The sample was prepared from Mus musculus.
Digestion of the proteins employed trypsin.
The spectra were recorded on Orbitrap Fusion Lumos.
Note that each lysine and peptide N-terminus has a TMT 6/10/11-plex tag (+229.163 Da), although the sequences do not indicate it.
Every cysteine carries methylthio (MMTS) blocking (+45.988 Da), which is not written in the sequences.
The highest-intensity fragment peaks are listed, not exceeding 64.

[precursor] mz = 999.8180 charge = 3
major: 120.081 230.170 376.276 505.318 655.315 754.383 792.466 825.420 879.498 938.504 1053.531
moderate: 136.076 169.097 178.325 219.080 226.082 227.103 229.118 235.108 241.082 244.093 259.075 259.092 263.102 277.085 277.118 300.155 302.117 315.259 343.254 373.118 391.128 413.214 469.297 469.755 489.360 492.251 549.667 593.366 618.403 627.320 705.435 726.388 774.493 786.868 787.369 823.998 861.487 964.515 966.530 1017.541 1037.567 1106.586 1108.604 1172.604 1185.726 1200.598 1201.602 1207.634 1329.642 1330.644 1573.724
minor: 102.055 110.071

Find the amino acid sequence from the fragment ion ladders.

Precursor m/z 999.8180, charge 3+, neutral mass 2996.432 Da.

y series, read from the C-terminus, starting from water plus a proton (19.018):
y1 376.276: +357.258 = K(+229.16)
y2 505.318: +129.042 = E
y3 618.403: +113.085 = L/I
y4 705.435: +87.032 = S
y5 792.466: +87.031 = S
y6 879.498: +87.032 = S
y7 966.530: +87.032 = S
y8 1037.567: +71.037 = A
y9 1108.604: +71.037 = A
Spacing between the final y ion and MH+: 1888.84 = residues not identified by this step

From a start of one proton (1.007), the b ions read from the N-terminal end:
b1 343.254: +342.247 = L/I with the terminal +229.16
b2 492.251: +148.997 = C(+45.99)
b3 655.315: +163.064 = Y
b4 754.383: +99.068 = V
b5 825.420: +71.037 = A
b6 938.504: +113.084 = L/I
b7 1053.531: +115.027 = D
b8 1200.598: +147.067 = F
b9 1329.642: +129.044 = E

Across the two ladders, b 1329.642 to the complement of y 1108.604: 560.20 = residues not identified by this step

That gives LCYVALDFE[560.20]AASSSSLEK; these steps do not settle the rest. Any L could be I.

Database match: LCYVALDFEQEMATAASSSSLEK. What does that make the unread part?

Gap 560.20 -> QEMAT (560.226)
The peptide's calculated mass is 2996.459 Da.

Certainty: 99%
Peak labels:
| m/z | ion |
|---|---|
| 879.498 | y6 |
| 1053.531 | b7 |
| 376.276 | y1 |
| 825.420 | b5 |
| 230.170 | intact tag |
| 754.383 | b4 |
| 792.466 | y5 |
| 938.504 | b6 |
| 505.318 | y2 |
| 655.315 | b3 |
| 120.081 | Imm-F |
| 966.530 | y7 |
| 705.435 | y4 |
| 343.254 | b1 |
| 492.251 | b2 |
| 1330.644 | b9+i |
| 618.403 | y3 |
| 1037.567 | y8 |
| 1329.642 | b9 |
| 1201.602 | b8+i |
| 1108.604 | y9 |
| 1200.598 | b8 |
| 300.155 | int. ALD |
| 277.118 | int. FE |
| 726.388 | a4 |
| 315.259 | a1 |
| 136.076 | Imm-Y |
| 627.320 | a3 |
| 235.108 | int. DF-CO |
| 861.487 | y6-H2O |
| 229.118 | int. LD |
| 1172.604 | a8 |
| 263.102 | int. DF |
| 102.055 | Imm-E |